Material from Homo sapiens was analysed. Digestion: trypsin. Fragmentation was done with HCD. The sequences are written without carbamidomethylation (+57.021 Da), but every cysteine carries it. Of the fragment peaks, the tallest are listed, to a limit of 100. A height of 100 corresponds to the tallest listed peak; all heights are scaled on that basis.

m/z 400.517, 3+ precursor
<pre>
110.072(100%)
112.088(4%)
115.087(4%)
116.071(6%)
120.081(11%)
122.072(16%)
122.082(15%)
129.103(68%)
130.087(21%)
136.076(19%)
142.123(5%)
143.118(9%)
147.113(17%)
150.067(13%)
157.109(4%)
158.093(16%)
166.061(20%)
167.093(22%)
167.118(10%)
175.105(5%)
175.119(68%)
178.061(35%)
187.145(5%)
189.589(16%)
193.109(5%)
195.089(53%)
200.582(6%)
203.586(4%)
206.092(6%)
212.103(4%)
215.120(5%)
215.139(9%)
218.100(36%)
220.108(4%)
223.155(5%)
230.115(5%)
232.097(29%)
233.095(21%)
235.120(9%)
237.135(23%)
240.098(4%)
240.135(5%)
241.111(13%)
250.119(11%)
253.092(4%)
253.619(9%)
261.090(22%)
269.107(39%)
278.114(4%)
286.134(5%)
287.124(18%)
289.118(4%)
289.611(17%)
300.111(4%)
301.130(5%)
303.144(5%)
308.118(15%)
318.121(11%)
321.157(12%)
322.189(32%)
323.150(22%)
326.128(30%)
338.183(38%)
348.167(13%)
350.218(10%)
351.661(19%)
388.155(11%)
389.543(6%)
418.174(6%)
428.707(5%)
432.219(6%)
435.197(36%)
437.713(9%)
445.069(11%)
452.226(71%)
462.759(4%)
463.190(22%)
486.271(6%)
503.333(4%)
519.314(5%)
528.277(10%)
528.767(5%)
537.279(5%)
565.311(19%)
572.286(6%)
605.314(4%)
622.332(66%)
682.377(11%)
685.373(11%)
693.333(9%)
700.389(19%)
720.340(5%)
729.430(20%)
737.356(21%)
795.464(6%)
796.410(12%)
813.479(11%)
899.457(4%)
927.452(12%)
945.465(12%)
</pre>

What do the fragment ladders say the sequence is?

Converting the precursor at m/z 400.517 (3+) to neutral mass gives 1198.529 Da.

y ladder from the C-terminus, baseline water + proton = 19.018:
y1 175.119: +156.101 = R
y2 338.183: +163.064 = Y
y3 452.226: +114.043 = N
y4 565.311: +113.085 = L/I
y5 622.332: +57.021 = G
y6 737.356: +115.024 = tentatively D
Remainder from the last y ion to MH+: 462.18 = residues not identified by this step

The b series is read from the N-terminus and starts from a proton (1.007):
b2 195.089: +194.082 = tentatively G + H, order unknown
b3 326.128: +131.039 = M
b4 463.190: +137.062 = H

These singly charged ions give only part of the sequence: (194.082 Da)MH(115.024 Da)GLNYR. Any L could be I.

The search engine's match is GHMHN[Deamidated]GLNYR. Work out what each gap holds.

194.082: GH, 194.080 by calculation
115.024: N[Deamidated], 115.027 by calculation
Total: 1198.530 Da calculated, 1198.529 Da from the precursor.

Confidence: 99%
Interpreted peaks:
175.119: y1
338.183: y2
452.226: y3
565.311: y4
622.332: y5
737.356: y6
437.713: y7^2+
195.089: b2
326.128: b3
463.190: b4
232.097: b4^2+
289.611: b5^2+
318.121: b6^2+
157.109: y1-H2O
158.093: y1-NH3
321.157: y2-NH3
435.197: y3-NH3
720.340: y6-NH3
308.118: b3-H2O
167.093: a2
241.111: int HM-CO
250.119: int NY-CO
253.092: int HN[Deamidated]
269.107: int HM
278.114: int NY
110.072: Imm-H
112.088: Imm-R-NH3
136.076: Imm-Y